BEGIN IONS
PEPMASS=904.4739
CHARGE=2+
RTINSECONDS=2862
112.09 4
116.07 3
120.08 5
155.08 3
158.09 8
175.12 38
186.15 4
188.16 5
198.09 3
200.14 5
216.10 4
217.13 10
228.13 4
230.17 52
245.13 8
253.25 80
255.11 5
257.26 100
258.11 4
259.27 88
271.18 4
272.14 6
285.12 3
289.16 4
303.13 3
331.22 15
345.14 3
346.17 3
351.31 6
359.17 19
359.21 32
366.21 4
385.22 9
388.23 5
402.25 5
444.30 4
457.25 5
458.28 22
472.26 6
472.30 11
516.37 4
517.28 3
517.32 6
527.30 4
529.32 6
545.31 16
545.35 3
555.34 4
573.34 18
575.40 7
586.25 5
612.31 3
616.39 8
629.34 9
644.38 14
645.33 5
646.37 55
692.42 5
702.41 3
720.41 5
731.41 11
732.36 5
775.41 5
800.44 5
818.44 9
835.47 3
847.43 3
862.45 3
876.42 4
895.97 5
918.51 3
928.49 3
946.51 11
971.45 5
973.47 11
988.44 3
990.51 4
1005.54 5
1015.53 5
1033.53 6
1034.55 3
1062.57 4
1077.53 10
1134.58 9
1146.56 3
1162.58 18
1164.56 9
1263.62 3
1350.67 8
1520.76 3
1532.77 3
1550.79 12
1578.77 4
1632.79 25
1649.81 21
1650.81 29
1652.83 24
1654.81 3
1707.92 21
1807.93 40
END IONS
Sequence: (tmt)-K(succ)SVSSQSEPFNLR
ID confidence: 0.90
PTMs: a TMT 6/10/11-plex tag on the N-terminus and succinylation on K1
Formula: C75[13C]4H127N20[15N]O27
Precursor mass error: +1.0 ppm
Backbone bonds with an ion: 11 of 12
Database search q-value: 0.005
Source protein: Cupin type-1 domain-containing protein (KIW84_050644, A0A9D4WHZ2)
Residues: 245-257
Measured neutral mass: 1806.933 Da
Ion assignments: imm. R-NH3 at 112.09 | imm. F at 120.08 | y1-NH3 at 158.09 | y1 at 175.12 | intact tag at 230.17 | y2-NH3 at 271.18 | int SSQ-H2O at 285.12 | int SSQ at 303.13 | int QSE at 345.14 | int PFN at 359.17 | y3-NH3 at 385.22 | y3 at 402.25 | b1 at 458.28 | int PFNL at 472.26 | b7²⁺ at 517.28 | a2 at 517.32 | b2-H2O at 527.30 | b2 at 545.31 | a3 at 616.39 | y5-NH3 at 629.34 | b3 at 644.38 | y5 at 646.37 | b4 at 731.41 | y6 at 775.41 | b5-H2O at 800.44 | b5 at 818.44 | y7 at 862.45 | parent-NH3²⁺ at 895.97 | a6 at 918.51 | b6-H2O at 928.49 | b6 at 946.51 | y8-NH3 at 973.47 | y8 at 990.51 | a7 at 1005.54 | b7-H2O at 1015.53 | b7 at 1033.53 | y9 at 1077.53 | a8 at 1134.58 | y10-H2O at 1146.56 | b8 at 1162.58 | y10 at 1164.56 | y11 at 1263.62 | y12 at 1350.67 | b11 at 1520.76 | parent at 1807.93

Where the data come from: The sample comes from Lathyrus oleraceus subsp. oleraceus. Recorded for this sample: material: seed protein isolate. Digestion: trypsin. MS instrument: Q Exactive.